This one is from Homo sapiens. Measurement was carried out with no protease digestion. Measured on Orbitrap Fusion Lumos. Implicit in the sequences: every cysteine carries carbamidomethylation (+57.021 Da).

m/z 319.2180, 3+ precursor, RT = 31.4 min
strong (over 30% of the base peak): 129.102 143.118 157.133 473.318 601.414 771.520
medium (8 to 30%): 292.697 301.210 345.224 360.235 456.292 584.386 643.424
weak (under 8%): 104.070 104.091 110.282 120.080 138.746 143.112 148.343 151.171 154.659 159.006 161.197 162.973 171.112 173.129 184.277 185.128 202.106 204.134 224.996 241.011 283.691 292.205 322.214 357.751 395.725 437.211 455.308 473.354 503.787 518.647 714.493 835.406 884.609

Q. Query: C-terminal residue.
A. Residue: lysine (K).

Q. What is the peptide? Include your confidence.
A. AIGLKLRGK
Assignment confidence: near certain, 99%
Alternatives: none found

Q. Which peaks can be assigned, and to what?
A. 129.102 y1-H2O, 143.118 internal IG-CO, 157.133 a2, 171.112 internal IG, 185.128 b2, 204.134 y2, 292.697 y5-NH3^2+, 301.210 y5^2+, 357.751 y6^2+, 360.235 y3, 455.308 y4-H2O, 456.292 y4-NH3, 473.318 y4, 584.386 y5-NH3, 601.414 y5, 714.493 y6, 771.520 y7, 884.609 y8

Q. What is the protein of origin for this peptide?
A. Endothelial differentiation-related factor 1 (EDF1, O60869), residues 127 to 135.

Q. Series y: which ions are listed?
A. y2, y3, y4, y5, y6, y7 and y8.

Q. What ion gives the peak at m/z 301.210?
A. For m/z 301.210, the assignment is y5^2+: the last 5 residues (KLRGK), charge 2+.